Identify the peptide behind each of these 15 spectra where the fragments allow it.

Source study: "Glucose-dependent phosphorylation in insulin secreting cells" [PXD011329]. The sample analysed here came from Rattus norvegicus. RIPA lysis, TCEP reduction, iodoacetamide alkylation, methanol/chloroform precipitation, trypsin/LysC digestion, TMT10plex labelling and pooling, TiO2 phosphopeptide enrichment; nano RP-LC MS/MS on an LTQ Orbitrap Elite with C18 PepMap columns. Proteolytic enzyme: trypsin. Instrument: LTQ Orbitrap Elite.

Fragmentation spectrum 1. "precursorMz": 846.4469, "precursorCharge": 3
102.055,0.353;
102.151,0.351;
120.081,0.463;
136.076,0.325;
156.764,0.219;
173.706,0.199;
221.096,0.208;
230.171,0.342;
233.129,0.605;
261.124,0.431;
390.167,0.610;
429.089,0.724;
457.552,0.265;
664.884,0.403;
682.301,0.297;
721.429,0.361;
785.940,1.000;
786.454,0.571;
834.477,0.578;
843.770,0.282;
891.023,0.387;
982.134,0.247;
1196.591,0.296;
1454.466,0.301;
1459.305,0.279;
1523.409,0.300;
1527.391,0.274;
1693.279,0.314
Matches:
1. (tmt)-TN(deam)GK(tmt)EPELLEPIPYEFMA - moderate, 80%
Marked peaks: b10^2 at 785.940 | b11^2 at 834.477 | imm. F at 120.081 | b8^2 at 664.884 | b12^2 at 891.023 | b9^2 at 721.429 | imm. E at 102.055 | whole tag at 230.171 | imm. Y at 136.076 | y2 at 221.096

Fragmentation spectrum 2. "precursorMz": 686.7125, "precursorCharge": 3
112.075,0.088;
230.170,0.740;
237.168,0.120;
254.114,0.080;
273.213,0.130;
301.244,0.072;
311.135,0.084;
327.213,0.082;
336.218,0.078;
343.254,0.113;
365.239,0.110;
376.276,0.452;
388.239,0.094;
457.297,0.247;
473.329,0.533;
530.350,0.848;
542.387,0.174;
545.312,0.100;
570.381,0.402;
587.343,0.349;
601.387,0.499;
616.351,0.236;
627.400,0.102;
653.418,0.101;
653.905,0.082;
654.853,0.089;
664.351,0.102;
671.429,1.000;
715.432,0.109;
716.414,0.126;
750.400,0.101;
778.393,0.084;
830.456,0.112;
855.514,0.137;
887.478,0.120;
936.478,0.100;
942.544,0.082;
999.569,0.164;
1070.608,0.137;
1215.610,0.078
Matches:
1. (tmt)-LNITPSSGATGNN(deam)AGPK(tmt) - high, 85%
2. (tmt)-LNITPSSGATGN(deam)NAGPK(tmt) - very low, 15%
These differ only in where the modification sits.
Mass error: -0.1 ppm
Bond coverage: 15 of 16
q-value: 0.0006
Marked peaks (first sequence): b4 at 671.429 | y3 at 530.350 | whole tag at 230.170 | y2 at 473.329 | y4 at 601.387 | y1 at 376.276 | b3 at 570.381 | b2 at 457.297 | a3 at 542.387 | b8 at 999.569 | b9 at 1070.608 | b6 at 855.514 | y5 at 716.414 | y2^2 at 237.168 | y7 at 887.478 | b1 at 343.254 | y6 at 830.456 | b4-18 at 653.418 | b7 at 942.544

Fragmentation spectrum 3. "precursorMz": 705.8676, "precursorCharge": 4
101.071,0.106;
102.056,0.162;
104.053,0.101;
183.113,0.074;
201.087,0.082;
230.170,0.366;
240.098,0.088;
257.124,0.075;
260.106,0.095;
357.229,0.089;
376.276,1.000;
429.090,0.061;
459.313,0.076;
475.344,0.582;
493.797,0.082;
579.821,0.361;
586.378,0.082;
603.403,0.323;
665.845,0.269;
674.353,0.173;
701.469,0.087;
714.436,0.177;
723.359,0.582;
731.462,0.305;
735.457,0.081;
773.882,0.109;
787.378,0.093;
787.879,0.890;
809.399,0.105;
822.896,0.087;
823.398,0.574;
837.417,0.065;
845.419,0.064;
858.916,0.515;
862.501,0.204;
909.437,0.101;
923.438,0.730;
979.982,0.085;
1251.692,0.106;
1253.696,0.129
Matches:
1. (tmt)-K(tmt)NPGMGN(deam)GDDEAAELMQQVK(tmt) - high, 95%
Mass error: +0.4 ppm
Bond coverage: 14 of 19
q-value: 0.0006
Species: Rattus norvegicus
Marked peaks: y1 at 376.276 | b11^2 at 787.879 | b14^2 at 923.438 | y2 at 475.344 | b10^2 at 723.359 | b12^2 at 823.398 | b13^2 at 858.916 | whole tag at 230.170 | b7^2 at 579.821 | y3 at 603.403 | y4 at 731.462 | b9^2 at 665.845 | y5 at 862.501 | y4-17 at 714.436 | imm. E at 102.056 | imm. Q at 101.071 | imm. M at 104.053 | internal MQ at 260.106 | b2 at 701.469 | b15^2 at 979.982 | b5^2 at 493.797 | internal EA at 201.087 | y3-17 at 586.378 | internal QQ at 257.124

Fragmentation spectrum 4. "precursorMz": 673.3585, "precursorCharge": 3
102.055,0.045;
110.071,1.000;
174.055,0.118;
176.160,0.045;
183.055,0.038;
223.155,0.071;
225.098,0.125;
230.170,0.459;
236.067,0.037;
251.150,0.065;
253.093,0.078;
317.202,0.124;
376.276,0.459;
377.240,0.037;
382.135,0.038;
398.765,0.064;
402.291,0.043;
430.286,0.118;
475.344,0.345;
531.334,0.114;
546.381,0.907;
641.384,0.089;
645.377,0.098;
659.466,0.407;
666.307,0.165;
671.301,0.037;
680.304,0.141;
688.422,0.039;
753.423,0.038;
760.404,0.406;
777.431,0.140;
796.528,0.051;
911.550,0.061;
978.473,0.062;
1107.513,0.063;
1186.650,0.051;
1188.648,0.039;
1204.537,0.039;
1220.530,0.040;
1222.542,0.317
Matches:
1. (tmt)-SLTNDW(diox)EDHLAVK(tmt) - high, 90%
Mass error: +0.7 ppm
Bond coverage: 12 of 12
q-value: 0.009
Marked peaks: imm. H at 110.071 | y3 at 546.381 | whole tag at 230.170 | y1 at 376.276 | y4 at 659.466 | b5 at 760.404 | y2 at 475.344 | b8 at 1222.542 | b9^2 at 680.304 | internal DH-28 at 225.098 | b1 at 317.202 | b2 at 430.286 | b3 at 531.334 | b4 at 645.377 | internal DH at 253.093 | internal HL-28 at 223.155 | internal HL at 251.150 | y5^2 at 398.765 | b7 at 1107.513 | b6 at 978.473 | y6 at 911.550 | y5 at 796.528 | imm. E at 102.055 | a2 at 402.291 | b8-18 at 1204.537 | internal EDH at 382.135 | b9-18^2 at 671.301

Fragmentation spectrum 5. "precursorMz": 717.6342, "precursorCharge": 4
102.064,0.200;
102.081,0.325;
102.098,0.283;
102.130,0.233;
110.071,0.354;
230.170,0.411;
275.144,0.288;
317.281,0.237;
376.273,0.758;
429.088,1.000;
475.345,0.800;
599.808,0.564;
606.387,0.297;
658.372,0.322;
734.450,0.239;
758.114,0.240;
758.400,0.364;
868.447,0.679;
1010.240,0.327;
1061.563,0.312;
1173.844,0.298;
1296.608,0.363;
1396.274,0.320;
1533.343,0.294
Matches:
1. (tmt)-N(deam)GVGLEFNHLFGYGVLDAGAMVK(tmt) - moderate, 65%
2. (tmt)-NGVGLEFN(deam)HLFGYGVLDAGAMVK(tmt) - very low, 15%
These differ only in where the modification sits.
Marked peaks (first sequence): y2 at 475.345 | y1 at 376.273 | b14^2 at 868.447 | b9^2 at 599.808 | whole tag at 230.170 | b12^2 at 758.400 | imm. H at 110.071 | b8 at 1061.563 | y3 at 606.387 | y5 at 734.450

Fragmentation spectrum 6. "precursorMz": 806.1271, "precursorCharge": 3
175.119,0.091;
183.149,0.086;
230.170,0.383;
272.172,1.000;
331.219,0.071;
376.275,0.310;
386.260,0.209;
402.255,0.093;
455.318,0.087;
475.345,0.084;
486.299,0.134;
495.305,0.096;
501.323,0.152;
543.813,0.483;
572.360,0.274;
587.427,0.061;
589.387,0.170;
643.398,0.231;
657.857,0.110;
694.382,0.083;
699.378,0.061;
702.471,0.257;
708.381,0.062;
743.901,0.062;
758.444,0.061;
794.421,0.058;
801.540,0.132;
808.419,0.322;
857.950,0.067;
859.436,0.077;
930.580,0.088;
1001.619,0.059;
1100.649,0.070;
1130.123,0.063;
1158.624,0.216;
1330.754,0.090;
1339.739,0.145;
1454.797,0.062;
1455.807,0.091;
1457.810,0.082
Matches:
1. (tmt)-K(tmt)SPAEN(deam)GGNTAEVLNVK(tmt) - very high, 99%
Mass error: +0.7 ppm
Bond coverage: 12 of 16
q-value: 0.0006
Species: Rattus norvegicus
Marked peaks: b6^2 at 543.813 | whole tag at 230.170 | b12^2 at 808.419 | y1 at 376.275 | y3-17 at 572.360 | y4 at 702.471 | b3^2 at 386.260 | y3 at 589.387 | b5^2 at 486.299 | y5 at 801.540 | b9^2 at 657.857 | y11 at 1330.754 | y6 at 930.580 | y2 at 475.345 | b13^2 at 857.950 | b10^2 at 708.381 | b11^2 at 743.901 | b1 at 587.427 | b10-18^2 at 699.378 | y7 at 1001.619

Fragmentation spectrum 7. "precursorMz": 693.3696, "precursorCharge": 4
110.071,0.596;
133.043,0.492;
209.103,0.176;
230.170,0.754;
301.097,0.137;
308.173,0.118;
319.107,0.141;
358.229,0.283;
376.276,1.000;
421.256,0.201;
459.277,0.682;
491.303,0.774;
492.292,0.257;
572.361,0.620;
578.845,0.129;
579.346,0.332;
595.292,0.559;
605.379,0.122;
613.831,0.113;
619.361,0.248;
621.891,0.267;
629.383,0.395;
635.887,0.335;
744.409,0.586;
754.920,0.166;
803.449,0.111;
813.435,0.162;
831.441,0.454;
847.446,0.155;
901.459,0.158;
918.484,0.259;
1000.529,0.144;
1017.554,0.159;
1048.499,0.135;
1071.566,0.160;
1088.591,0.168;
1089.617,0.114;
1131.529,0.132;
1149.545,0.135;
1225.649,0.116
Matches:
1. (tmt)-QTIGN(deam)SC(cam)GTIGLIHAVANNQDK(tmt) - very high, 99%
Mass error: +0.3 ppm
Bond coverage: 17 of 21
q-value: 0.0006
Species: Rattus norvegicus
Marked peaks: y1 at 376.276 | y2 at 491.303 | whole tag at 230.170 | b2 at 459.277 | b3 at 572.361 | imm. H at 110.071 | b5 at 744.409 | imm. C(cam) at 133.043 | b6 at 831.441 | b4 at 629.383 | b1 at 358.229 | y6 at 918.484 | y3 at 619.361 | internal GLIH at 421.256 | internal HA at 209.103 | y8 at 1088.591 | y12^2 at 754.920 | b6-18 at 813.435 | y8-17 at 1071.566 | y7 at 1017.554 | y6-17 at 901.459 | y5 at 847.446 | y7-17 at 1000.529 | internal C(cam)GT at 319.107 | internal C(cam)GT-18 at 301.097 | b9 at 1149.545 | b8 at 1048.499 | b9-18 at 1131.529 | internal HAV at 308.173 | y9 at 1225.649 | a6 at 803.449

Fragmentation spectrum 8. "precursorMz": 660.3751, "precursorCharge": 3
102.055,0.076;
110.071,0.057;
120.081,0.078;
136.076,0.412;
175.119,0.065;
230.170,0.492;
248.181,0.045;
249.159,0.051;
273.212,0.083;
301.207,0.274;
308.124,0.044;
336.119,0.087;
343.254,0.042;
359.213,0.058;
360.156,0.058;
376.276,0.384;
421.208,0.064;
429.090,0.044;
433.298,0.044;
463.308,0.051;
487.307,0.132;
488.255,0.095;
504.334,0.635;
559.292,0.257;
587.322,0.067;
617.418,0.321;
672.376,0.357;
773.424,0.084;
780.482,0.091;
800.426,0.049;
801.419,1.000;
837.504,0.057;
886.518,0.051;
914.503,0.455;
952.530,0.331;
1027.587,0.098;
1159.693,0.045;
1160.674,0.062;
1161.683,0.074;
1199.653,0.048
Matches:
1. (tmt)-EEALELIN(deam)GYIQK(tmt) - very high, 99%
Mass error: +0.3 ppm
Bond coverage: 12 of 12
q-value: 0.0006
Species: Rattus norvegicus
Marked peaks: b5 at 801.419 | y2 at 504.334 | whole tag at 230.170 | b6 at 914.503 | imm. Y at 136.076 | y1 at 376.276 | b4 at 672.376 | y6 at 952.530 | y3 at 617.418 | b3 at 559.292 | y2-17 at 487.307 | b7 at 1027.587 | b2 at 488.255 | y4 at 780.482 | internal N(deam)GY at 336.119 | a5 at 773.424 | imm. E at 102.055 | b1 at 359.213 | y5 at 837.504

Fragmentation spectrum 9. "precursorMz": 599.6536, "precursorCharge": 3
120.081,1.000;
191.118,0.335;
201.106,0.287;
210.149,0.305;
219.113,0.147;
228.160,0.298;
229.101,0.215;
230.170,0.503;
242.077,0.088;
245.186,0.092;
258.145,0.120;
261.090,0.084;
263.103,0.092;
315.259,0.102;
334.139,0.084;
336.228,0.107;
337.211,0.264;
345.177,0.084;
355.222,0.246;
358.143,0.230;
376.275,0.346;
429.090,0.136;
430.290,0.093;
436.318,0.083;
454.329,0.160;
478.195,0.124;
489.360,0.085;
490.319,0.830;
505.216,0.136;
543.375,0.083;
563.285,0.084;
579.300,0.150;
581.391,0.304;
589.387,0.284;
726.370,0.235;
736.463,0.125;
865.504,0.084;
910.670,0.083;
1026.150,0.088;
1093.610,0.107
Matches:
1. AFDSGIIPMEFVNK(tmt) - very high, 99%
Mass error: +0.5 ppm
Bond coverage: 9 of 13
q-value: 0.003
Species: Rattus norvegicus
Marked peaks: imm. F at 120.081 | y2 at 490.319 | whole tag at 230.170 | y1 at 376.275 | a2 at 191.118 | b2-18 at 201.106 | y3 at 589.387 | internal PME at 358.143 | internal PM at 229.101 | b2 at 219.113 | internal PMEF at 505.216 | y4 at 736.463 | b5 at 478.195 | internal SGI at 258.145 | y7 at 1093.610 | internal FD at 263.103 | y5 at 865.504 | b3 at 334.139 | internal ME at 261.090

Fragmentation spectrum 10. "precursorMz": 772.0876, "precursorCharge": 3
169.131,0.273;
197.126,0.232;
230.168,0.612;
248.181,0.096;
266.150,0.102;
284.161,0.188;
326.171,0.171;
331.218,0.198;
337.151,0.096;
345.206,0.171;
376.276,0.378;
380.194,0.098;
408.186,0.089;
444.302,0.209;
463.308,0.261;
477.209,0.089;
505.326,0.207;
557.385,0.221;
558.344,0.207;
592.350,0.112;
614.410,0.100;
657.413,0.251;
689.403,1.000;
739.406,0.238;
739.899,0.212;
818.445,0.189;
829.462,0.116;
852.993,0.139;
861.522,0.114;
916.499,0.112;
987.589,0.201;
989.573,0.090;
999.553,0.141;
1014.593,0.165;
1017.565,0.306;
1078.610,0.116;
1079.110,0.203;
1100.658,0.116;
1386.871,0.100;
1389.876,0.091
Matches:
1. (tmt)-LSQVN(deam)GSTPVSPVEPESK(tmt) - high, 90%
Mass error: -2.6 ppm
Bond coverage: 9 of 17
Species: Rattus norvegicus
Marked peaks: y4 at 689.403 | y1 at 376.276 | y2 at 463.308 | b4 at 657.413 | b3 at 558.344 | y5 at 818.445 | internal PVS at 284.161 | internal PVE at 326.171 | y4^2 at 345.206 | b6 at 829.462 | b7 at 916.499 | y3 at 592.350 | internal PVS-18 at 266.150

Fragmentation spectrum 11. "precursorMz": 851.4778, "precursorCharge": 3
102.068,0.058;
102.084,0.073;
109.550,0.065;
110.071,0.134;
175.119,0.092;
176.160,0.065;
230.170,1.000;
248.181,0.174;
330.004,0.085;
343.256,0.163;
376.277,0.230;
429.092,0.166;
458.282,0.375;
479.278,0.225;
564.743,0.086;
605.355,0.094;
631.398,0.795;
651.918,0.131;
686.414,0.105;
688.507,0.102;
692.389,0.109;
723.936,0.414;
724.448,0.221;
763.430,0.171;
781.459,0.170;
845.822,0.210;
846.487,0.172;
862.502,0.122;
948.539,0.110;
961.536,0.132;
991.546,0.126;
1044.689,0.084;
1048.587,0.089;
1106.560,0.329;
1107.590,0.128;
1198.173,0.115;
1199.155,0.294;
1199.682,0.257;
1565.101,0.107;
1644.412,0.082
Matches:
1. (tmt)-LDFSAVEN(deam)GSVNTK(tmt)PASK(tmt) - very high, 98%
Mass error: +0.5 ppm
Bond coverage: 11 of 17
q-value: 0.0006
Marked peaks: whole tag at 230.170 | y4 at 631.398 | y10^2 at 723.936 | b2 at 458.282 | b8 at 1106.560 | y1 at 376.277 | precursor-17^3 at 845.822 | b5 at 763.430 | y11^2 at 781.459 | b1 at 343.256 | b14^2 at 961.536 | y8^2 at 651.918 | b7 at 991.546 | b6 at 862.502 | b4 at 692.389 | y9-18^2 at 686.414 | b3 at 605.355

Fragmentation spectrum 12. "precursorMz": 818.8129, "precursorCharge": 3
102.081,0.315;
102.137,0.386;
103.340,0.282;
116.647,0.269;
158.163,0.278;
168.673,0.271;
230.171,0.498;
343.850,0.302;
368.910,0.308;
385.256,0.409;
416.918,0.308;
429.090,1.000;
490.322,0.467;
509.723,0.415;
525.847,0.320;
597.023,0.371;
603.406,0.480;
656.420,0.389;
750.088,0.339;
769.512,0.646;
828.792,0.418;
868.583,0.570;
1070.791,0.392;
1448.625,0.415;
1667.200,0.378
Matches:
1. (tmt)-VDLVIVGAEGVVEN(deam)GGIINK(tmt) - moderate, 80%
Marked peaks: b5 at 769.512 | b6 at 868.583 | whole tag at 230.171 | y3 at 603.406 | y2 at 490.322 | b4 at 656.420

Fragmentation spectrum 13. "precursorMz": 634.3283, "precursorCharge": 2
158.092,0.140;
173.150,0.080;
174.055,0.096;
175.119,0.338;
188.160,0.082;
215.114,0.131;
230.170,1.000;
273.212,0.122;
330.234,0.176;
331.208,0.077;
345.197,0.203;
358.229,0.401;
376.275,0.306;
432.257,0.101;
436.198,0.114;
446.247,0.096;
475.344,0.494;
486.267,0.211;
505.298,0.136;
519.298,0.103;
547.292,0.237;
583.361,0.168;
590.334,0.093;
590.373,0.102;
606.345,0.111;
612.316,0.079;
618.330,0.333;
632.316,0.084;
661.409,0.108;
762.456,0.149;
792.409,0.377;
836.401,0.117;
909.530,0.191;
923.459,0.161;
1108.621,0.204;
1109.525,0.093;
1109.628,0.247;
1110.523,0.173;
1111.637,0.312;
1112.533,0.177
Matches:
1. (tmt)-DTTAW(diox)TVGR - high, 90%
Mass error: +1.0 ppm
Bond coverage: 7 of 8
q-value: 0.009
Species: Rattus norvegicus
Marked peaks: whole tag at 230.170 | y1 at 175.119 | b4 at 618.330 | b3 at 547.292 | b1 at 345.197 | y8 at 923.459 | y1-17 at 158.092 | y2-17 at 215.114 | b5 at 836.401 | a3 at 519.298 | y4 at 432.257 | b2 at 446.247 | a4 at 590.334 | y5-18 at 632.316 | y3 at 331.208

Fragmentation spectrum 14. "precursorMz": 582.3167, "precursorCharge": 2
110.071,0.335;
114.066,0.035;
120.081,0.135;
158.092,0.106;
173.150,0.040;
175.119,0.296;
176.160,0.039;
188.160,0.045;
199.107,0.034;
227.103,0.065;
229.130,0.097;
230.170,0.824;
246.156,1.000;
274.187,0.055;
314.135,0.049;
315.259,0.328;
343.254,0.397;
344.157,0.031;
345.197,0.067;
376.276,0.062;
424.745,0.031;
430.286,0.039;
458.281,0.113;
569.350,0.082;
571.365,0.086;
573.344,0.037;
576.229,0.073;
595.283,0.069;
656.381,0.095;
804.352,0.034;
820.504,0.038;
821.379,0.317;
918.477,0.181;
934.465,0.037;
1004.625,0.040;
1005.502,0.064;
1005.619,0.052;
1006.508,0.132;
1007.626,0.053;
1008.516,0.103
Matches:
1. (tmt)-LPESFDAR - very high, 98%
Mass error: +0.3 ppm
Bond coverage: 5 of 7
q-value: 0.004
Marked peaks: y2 at 246.156 | whole tag at 230.170 | b1 at 343.254 | a1 at 315.259 | y7 at 821.379 | y1 at 175.119 | b6 at 918.477 | imm. F at 120.081 | y1-17 at 158.092 | y2-17 at 229.130 | b4 at 656.381 | b3 at 569.350 | internal PESFD at 576.229 | y5 at 595.283 | internal PE at 227.103 | internal PES at 314.135 | internal PE-28 at 199.107 | y7-17 at 804.352 | y3-17 at 344.157

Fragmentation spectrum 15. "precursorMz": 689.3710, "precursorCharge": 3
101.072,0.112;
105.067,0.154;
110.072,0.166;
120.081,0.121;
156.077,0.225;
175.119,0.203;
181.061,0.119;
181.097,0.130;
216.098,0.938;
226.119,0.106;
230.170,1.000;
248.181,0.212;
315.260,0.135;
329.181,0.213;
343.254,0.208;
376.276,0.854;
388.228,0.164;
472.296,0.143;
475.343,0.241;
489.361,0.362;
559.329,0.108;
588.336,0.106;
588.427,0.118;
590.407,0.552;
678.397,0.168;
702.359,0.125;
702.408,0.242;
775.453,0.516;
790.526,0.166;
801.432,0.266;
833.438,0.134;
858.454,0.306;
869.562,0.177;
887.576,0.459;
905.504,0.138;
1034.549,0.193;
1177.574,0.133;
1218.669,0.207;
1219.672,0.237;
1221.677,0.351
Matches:
1. (tmt)-SNLSAMAGSEIPGGSTK(tmt) selected as M+1 - high, 85%
Bond coverage: 5 of 16
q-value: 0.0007
Marked peaks: whole tag at 230.170 | internal AGS at 216.098 | y1 at 376.276 | y6 at 775.453 | y5 at 678.397 | y6^2 at 388.228 | b6 at 833.438 | b10 at 1177.574